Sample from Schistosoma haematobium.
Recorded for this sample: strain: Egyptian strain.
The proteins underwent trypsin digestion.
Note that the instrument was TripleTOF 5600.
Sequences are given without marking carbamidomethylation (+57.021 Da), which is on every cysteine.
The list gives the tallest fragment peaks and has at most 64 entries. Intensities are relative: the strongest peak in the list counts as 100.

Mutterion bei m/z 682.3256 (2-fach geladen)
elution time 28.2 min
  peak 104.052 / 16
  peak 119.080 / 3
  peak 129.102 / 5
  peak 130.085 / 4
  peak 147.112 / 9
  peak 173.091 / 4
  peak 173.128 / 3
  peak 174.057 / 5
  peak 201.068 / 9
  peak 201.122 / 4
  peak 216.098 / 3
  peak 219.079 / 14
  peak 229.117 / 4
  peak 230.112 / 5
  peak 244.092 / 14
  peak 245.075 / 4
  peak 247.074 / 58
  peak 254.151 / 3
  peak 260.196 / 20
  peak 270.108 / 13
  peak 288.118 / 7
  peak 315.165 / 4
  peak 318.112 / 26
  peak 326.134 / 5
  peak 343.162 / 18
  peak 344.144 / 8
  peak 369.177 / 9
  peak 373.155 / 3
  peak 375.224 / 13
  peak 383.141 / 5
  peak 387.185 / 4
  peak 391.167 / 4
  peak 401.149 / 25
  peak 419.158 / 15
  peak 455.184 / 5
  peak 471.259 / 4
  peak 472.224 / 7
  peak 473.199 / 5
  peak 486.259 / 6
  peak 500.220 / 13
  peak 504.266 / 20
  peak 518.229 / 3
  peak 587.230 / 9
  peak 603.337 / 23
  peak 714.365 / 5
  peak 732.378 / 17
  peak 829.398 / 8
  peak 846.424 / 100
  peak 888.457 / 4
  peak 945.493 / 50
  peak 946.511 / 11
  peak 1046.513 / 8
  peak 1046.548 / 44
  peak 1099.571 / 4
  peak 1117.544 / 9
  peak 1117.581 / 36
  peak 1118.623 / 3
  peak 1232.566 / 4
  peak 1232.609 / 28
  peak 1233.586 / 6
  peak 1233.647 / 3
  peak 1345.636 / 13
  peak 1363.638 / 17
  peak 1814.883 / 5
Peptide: MDATVNEVEDLK
Estimated probability: 99%
Modifications: none
Molecular formula: C56H94N14O23S
Mass error: +2.2 ppm
Explained intensity: 82%
Bonds covered: 11 of 11
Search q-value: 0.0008
Source protein: Protein disulfide-isomerase (P4HB_1, A0A922IJB4)
Residues: 429-440
Measured neutral mass: 1362.637 Da
Stretches of unproven order: none
Peak assignments: 104.05 = immonium M, 129.10 = y1-H2O, 130.09 = y1-NH3, 147.11 = y1, 173.09 = internal AT, 173.13 = internal TV-CO, 201.12 = internal TV, 216.10 = internal NE-CO, 219.08 = a2, 229.12 = internal EV, 244.09 = internal NE, 245.08 = internal ED, 247.07 = b2, 260.20 = y2, 270.11 = internal DAT-H2O, 288.12 = internal DAT, 315.17 = internal TVN, 318.11 = b3, 326.13 = internal VED-H2O, 343.16 = internal VNE, 344.14 = internal VED, 375.22 = y3, 391.17 = a4, 401.15 = b4-H2O, 419.16 = b4, 486.26 = y4-H2O, 500.22 = b5-H2O, 504.27 = y4, 518.23 = b5, 603.34 = y5, 714.37 = y6-H2O, 732.38 = y6, 829.40 = y7-NH3, 846.42 = y7, 945.49 = y8, 1046.55 = y9, 1099.57 = y10-H2O, 1117.58 = y10, 1232.61 = y11, 1363.64 = precursor